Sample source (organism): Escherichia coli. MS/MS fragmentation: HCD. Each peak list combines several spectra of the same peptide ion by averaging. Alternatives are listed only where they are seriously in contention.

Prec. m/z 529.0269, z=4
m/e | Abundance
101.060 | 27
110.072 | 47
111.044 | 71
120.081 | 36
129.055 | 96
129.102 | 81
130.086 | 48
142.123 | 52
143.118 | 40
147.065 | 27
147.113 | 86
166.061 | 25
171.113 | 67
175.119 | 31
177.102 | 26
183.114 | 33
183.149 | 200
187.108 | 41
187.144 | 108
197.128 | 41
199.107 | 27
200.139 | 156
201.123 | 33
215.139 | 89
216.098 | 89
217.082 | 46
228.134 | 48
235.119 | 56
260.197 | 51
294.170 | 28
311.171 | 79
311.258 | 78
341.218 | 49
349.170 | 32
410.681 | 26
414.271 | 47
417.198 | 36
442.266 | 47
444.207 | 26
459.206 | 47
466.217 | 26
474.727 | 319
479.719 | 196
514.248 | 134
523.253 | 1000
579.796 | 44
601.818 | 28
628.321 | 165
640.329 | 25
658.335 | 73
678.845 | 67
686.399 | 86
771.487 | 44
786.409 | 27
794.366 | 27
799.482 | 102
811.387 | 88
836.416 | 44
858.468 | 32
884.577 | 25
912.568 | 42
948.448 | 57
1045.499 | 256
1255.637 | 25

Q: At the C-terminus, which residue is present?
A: Lysine, written K.

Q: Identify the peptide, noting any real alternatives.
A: ITNITDVTPIPHNGC(+39.99)RPPK
P(correct): 99%

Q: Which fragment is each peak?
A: 110.072 -> imm. H | 129.102 -> y1-H2O | 130.086 -> y1-NH3 | 147.113 -> y1 | 171.113 -> y3++ | 183.114 -> int VT-H2O | 187.144 -> a2 | 197.128 -> b2-H2O | 199.107 -> int TP | 200.139 -> int NI-CO | 201.123 -> int VT | 215.139 -> b2 | 216.098 -> int TN | 217.082 -> int TD | 228.134 -> int NI | 235.119 -> int PH | 311.171 -> b3-H2O | 341.218 -> y3 | 414.271 -> a4 | 417.198 -> int TDVT | 442.266 -> b4 | 444.207 -> int NITD | 466.217 -> y8-NH3++ | 474.727 -> y8++ | 523.253 -> y9++ | 579.796 -> y10++ | 628.321 -> y11++ | 640.329 -> y5 | 658.335 -> b6 | 678.845 -> y12++ | 794.366 -> y7-NH3 | 811.387 -> y7 | 836.416 -> y15++ | 948.448 -> y8 | 1045.499 -> y9 | 1255.637 -> y11

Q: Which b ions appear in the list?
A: b2, b4 and b6.